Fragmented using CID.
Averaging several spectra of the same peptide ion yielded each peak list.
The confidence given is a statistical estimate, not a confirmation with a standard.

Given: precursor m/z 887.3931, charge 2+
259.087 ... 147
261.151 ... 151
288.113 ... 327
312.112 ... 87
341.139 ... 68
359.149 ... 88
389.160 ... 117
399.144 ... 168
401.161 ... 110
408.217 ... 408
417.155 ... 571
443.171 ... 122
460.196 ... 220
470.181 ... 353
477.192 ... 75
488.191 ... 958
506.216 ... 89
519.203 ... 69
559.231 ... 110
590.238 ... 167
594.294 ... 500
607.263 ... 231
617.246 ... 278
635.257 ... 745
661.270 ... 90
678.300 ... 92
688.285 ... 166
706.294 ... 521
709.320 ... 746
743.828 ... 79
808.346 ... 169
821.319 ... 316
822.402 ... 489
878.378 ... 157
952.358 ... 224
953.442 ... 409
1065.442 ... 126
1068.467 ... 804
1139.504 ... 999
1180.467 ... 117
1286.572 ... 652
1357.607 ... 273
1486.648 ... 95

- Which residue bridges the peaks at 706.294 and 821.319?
  Difference 115.025, in line with aspartate (D) (residue mass 115.027).

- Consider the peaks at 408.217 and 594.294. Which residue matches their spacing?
  The gap amounts to 186.077; the matching residue is tryptophan (W) at residue mass 186.079.

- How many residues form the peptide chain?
  Residue count: 15.

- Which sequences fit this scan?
  SAEEAFADMLDWFNK (firm)

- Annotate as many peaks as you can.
  259.09 = internal EE | 261.15 = y2 | 288.11 = b3 | 389.16 = a4 | 399.14 = b4-H2O | 401.16 = internal AEEA | 408.22 = y3 | 417.16 = b4 | 460.20 = a5 | 470.18 = b5-H2O | 477.19 = internal EEAF | 488.19 = b5 | 594.29 = y4 | 607.26 = a6 | 617.25 = b6-H2O | 635.26 = b6 | 678.30 = a7 | 688.29 = b7-H2O | 706.29 = b7 | 709.32 = y5 | 743.83 = y12(2+) | 808.35 = y13(2+) | 821.32 = b8 | 822.40 = y6 | 878.38 = p-H2O(2+) | 952.36 = b9 | 953.44 = y7 | 1065.44 = b10 | 1068.47 = y8 | 1139.50 = y9 | 1180.47 = b11 | 1286.57 = y10 | 1357.61 = y11 | 1486.65 = y12

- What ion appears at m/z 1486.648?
  The m/z 1486.648 peak is y12, meaning the last 12 residues (EAFADMLDWFNK), charge 1+.

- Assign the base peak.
  The peak at m/z 1139.504 is y9: the last 9 residues (ADMLDWFNK), charge 1+.